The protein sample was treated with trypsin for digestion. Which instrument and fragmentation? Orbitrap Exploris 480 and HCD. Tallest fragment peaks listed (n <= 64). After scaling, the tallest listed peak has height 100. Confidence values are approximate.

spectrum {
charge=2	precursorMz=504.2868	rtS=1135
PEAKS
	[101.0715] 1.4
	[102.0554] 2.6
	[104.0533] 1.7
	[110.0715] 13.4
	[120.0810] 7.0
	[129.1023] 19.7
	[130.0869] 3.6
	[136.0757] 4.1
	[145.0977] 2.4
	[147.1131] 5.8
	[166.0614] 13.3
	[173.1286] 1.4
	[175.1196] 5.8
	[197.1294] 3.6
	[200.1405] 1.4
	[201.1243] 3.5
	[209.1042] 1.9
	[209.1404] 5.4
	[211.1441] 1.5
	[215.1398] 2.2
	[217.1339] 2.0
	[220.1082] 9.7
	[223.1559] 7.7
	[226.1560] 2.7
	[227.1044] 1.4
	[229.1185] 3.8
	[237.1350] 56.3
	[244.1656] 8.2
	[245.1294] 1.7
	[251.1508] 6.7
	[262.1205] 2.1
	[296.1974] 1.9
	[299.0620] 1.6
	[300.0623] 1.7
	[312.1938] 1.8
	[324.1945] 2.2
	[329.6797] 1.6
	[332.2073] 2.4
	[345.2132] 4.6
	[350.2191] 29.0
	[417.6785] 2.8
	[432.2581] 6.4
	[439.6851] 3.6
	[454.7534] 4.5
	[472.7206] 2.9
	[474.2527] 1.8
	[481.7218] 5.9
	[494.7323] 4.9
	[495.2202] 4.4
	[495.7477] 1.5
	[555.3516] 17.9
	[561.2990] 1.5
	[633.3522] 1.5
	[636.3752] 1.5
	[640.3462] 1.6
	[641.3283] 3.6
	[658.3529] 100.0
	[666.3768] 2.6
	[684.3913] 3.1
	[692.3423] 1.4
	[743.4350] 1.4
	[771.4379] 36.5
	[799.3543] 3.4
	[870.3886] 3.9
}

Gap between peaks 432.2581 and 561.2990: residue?
The gap comes to 129.0409. The residue that fits is glutamate (E), residue mass 129.0426.

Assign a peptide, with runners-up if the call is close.
VHIPEIGSR (almost certain)

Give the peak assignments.
175.1196 [y1 +R]; 432.2581 [y4 +IGS]; 561.2990 [y5 +E]; 658.3529 [y6 +P]; 329.6797 [y6^2]; 771.4379 [y7 +I]; 454.7534 [y8^2 +H]; 237.1350 [b2 +VH]; 350.2191 [b3 +I]; 640.3462 [y6-H2O]; 641.3283 [y6-NH3]; 332.2073 [b3-H2O]; 209.1404 [a2]; 211.1441 [internal-IP]; 223.1559 [internal-HI-CO]; 227.1044 [internal-PE]; 251.1508 [internal-HI]; 102.0554 [Imm-E]; 110.0715 [Imm-H]

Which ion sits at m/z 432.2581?
What appears at m/z 432.2581 is y4, namely the last 4 residues (IGSR), charge 1+.

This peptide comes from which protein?
Archaeal Rqc2 homolog aRqcH (rqcH, Q6LYG3, Methanococcus maripaludis), residues 43 to 51.

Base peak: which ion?
m/z 658.3529, ion y6, the last 6 residues (PEIGSR), charge 1+.

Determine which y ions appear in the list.
y1, y4, y5, y6, y7 and y8.